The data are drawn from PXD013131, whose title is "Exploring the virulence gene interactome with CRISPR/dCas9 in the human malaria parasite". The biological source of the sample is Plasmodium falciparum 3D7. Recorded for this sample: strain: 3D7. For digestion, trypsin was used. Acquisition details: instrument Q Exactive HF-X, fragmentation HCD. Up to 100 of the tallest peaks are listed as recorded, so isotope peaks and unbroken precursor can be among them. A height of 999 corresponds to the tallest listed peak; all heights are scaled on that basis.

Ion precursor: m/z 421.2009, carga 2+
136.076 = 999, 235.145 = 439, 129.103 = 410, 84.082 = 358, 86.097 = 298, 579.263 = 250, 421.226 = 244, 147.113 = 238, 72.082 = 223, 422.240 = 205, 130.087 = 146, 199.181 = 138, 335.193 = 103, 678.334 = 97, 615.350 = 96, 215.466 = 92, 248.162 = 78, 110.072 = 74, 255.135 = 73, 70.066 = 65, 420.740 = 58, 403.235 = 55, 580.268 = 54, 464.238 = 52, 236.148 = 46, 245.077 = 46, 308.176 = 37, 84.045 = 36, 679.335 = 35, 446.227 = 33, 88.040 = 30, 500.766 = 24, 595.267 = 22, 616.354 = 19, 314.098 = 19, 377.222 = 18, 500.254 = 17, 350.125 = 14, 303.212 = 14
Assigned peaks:
V immonium	72.082
E-H2O immonium	84.045
K-NH3 immonium	84.082
D immonium	88.040
y(1)-H2O	129.103
y(1)-NH3	130.087
Y immonium	136.076
y(1)	147.113
a(2)	235.145
a(2) M+1	236.148
internal DE	245.077
y(2)	248.162
y(3)	335.193
y(4)-H2O	446.227
y(4)	464.238
y(5)	579.263
y(5) M+1	580.268
y(6)	678.334
y(6) M+1	679.335
Proposed sequence: YVDESTK 99%
Mods: none
Backbone bonds with an ion: 6 of 6
Measured neutral mass: 840.387 Da
Residues whose order the peaks leave open: none